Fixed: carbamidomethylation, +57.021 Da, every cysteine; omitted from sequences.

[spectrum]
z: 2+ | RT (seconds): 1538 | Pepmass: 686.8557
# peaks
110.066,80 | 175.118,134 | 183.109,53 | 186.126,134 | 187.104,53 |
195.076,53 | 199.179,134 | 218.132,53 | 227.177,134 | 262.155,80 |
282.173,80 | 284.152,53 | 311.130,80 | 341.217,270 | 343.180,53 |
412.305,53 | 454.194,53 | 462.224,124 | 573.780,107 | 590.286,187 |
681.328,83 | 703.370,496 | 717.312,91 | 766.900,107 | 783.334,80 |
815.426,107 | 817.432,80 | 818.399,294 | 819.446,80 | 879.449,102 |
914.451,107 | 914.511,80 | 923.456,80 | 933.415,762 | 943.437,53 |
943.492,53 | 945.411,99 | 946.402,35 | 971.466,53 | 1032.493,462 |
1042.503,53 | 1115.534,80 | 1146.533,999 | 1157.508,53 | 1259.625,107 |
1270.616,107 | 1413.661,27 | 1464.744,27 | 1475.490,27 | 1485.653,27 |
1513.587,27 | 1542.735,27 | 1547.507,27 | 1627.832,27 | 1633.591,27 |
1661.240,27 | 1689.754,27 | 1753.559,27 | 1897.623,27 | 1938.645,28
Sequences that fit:
1) IINVDDIQEASR (very strong, 99%)
Modified residues: none
Explained intensity: 62%
Matched peaks: 175.12 -> y1; 199.18 -> a2; 227.18 -> b2; 262.16 -> y2; 341.22 -> b3; 343.18 -> y6-H2O++; 462.22 -> y4; 573.78 -> y10++; 590.29 -> y5; 703.37 -> y6; 818.40 -> y7; 933.42 -> y8; 1032.49 -> y9; 1146.53 -> y10; 1259.63 -> y11

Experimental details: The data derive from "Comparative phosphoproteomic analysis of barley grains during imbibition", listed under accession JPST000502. Proteins were cut into peptides with trypsin. What were the spectra measured on? TripleTOF 5600.